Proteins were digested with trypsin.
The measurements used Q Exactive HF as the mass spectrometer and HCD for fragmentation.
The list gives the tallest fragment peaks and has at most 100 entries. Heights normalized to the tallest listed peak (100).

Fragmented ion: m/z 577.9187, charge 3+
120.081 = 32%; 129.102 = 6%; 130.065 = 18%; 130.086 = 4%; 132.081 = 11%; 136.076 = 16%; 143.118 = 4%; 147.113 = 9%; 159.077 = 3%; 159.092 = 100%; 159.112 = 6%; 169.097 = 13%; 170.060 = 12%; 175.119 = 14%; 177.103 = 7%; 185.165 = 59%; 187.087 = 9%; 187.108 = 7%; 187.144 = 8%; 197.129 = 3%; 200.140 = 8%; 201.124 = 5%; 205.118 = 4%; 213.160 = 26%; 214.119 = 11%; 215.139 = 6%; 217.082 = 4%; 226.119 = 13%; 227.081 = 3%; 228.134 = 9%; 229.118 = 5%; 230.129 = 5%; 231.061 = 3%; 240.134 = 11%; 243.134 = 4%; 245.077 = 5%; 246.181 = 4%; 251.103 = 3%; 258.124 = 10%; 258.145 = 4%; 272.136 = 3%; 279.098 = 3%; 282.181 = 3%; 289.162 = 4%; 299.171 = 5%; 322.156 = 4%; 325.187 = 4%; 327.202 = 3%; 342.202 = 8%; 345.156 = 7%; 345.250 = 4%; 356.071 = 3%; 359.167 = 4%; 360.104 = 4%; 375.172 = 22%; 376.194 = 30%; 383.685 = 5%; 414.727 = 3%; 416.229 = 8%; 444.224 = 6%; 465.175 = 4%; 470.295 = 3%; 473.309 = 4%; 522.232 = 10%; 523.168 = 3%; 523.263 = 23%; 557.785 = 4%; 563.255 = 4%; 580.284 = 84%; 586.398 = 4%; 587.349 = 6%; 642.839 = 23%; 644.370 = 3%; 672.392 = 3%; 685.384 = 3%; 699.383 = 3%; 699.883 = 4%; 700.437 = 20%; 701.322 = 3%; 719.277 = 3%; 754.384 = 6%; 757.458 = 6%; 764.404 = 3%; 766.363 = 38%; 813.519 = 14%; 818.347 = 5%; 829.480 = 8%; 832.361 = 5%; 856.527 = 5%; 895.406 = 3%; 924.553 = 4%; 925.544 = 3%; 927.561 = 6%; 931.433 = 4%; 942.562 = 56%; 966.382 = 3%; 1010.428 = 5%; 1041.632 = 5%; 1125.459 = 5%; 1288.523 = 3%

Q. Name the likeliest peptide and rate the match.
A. VSAWYDN[+0.9840]EWGFSNR 98%

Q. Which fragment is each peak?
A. 120.081 Imm-F, 136.076 Imm-Y, 159.077 internal SA, 159.092 Imm-W, 159.112 a2+, 169.097 b2-H2O+, 175.119 y1+, 187.108 b2+, 217.082 internal N[+0.9840]E-CO, 230.129 internal AW-CO, 231.061 internal DN[+0.9840], 240.134 b3-H2O+, 245.077 internal N[+0.9840]E, 251.103 internal YD-CO, 258.124 internal AW, 258.145 b3+, 272.136 y2-NH3+, 279.098 internal YD, 289.162 y2+, 345.156 internal SAW, 359.167 y3-NH3+, 360.104 internal DN[+0.9840]E, 375.172 y6-NH3++, 376.194 y3+, 383.685 y6++, 416.229 a4+, 444.224 b4+, 465.175 internal WYD, 523.168 internal YDN[+0.9840]E, 523.263 y4+, 563.255 y5-NH3+, 580.284 y5+, 766.363 y6+, 895.406 y7+, 966.382 b8+, 1010.428 y8+, 1125.459 y9+, 1288.523 y10+

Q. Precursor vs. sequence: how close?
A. The m/z calculates to 577.9181, so the error is +1.0 ppm.